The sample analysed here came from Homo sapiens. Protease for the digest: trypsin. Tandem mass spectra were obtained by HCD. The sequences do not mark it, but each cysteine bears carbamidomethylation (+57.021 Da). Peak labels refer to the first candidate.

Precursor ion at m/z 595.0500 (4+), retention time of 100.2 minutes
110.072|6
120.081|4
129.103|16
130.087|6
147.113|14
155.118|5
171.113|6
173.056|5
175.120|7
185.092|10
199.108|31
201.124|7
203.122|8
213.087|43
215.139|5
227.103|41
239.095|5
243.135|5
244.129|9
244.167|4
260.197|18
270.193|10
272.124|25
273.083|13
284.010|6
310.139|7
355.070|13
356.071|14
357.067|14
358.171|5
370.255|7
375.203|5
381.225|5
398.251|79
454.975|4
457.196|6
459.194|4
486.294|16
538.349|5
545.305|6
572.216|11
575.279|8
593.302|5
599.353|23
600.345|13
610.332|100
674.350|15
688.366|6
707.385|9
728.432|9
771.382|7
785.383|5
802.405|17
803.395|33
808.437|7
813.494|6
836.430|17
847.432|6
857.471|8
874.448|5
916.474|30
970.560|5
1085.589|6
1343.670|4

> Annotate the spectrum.
- y1 +K, 147.113
- y2 +L, 260.197
- y4 +PE, 486.294
- y6 +KN, 728.432
- y7 +E, 857.471
- y8 +I, 970.560
- y9 +D, 1085.589
- y11 +EE, 1343.670
- b2 +RL, 270.193
- b3 +Q, 398.251
- b5 +PD, 610.332
- b6 +P, 707.385
- b7 +E, 836.430
- y1-H2O, 129.103
- y1-NH3, 130.087
- b3-NH3, 381.225
- a3, 370.255
- a7, 808.437
- int PDP, 310.139
- int EPTE, 457.196

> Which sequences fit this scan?
* RLQPDPEPTEEDIEKNPELK | highly likely

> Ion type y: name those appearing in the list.
y1, y2, y4, y6, y7, y8, y9 and y11.

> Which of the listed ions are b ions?
b2, b3, b5, b6 and b7.